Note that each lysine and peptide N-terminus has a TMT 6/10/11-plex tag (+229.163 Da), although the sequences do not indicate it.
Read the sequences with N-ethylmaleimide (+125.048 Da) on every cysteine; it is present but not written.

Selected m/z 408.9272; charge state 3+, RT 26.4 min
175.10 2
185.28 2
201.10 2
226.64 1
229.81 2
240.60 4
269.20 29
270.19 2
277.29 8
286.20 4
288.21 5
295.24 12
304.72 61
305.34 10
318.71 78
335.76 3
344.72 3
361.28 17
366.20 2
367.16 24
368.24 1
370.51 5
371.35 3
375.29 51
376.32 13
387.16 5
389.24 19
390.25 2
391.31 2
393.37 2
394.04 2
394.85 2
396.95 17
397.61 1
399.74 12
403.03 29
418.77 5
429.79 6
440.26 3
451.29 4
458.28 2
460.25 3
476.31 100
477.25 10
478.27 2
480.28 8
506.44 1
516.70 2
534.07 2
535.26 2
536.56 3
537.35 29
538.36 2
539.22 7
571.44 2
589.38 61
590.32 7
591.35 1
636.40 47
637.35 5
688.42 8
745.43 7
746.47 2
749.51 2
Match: HLGVLSTLR
Probability: 0.99
Alternatives: n/a
Monoisotopic mass: 1223.7553 Da
Error: +3.6 ppm
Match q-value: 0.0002
Source protein: Solute carrier family 25 member 16 (Slc25a16, Q8C0K5)
Position in protein: 73-81
Taxon: Mus musculus
Neutral mass: 1223.760 Da
Stretches of unproven order: L8-R9
Assignments: y(4) = 476.31; b(4)²⁺ = 318.71; y(5) = 589.38; b(5)²⁺ = 375.29; b(4) = 636.40; b(3)²⁺ = 269.20; precursor-H2O³⁺ = 403.03; b(3) = 537.35; b(1) = 367.16; y(3) = 389.24; y(5)²⁺ = 295.24; y(4) M+1 = 477.25; y(6) = 688.42; b(2) = 480.28; y(5) M+1 = 590.32; y(7) = 745.43; y(8)²⁺ = 429.79; b(4) M+1 = 637.35; b(6)²⁺ = 418.77; y(2) = 288.21; y(6)²⁺ = 344.72; b(3) M+1 = 538.36; y(3) M+1 = 390.25; b(5) = 749.51; y(7) M+1 = 746.47; b(1) M+1 = 368.24

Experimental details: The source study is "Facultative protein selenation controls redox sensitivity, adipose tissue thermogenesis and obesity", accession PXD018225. The biological material was derived from Mus musculus. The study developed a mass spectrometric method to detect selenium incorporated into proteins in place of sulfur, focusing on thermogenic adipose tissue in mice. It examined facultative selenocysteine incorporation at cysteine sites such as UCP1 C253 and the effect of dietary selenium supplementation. Proteins were proteolysed with trypsin. Fragment spectra were generated by CID and measured on LTQ Orbitrap Velos. Low-resolution MS/MS; allow 0.5 m/z on fragment masses.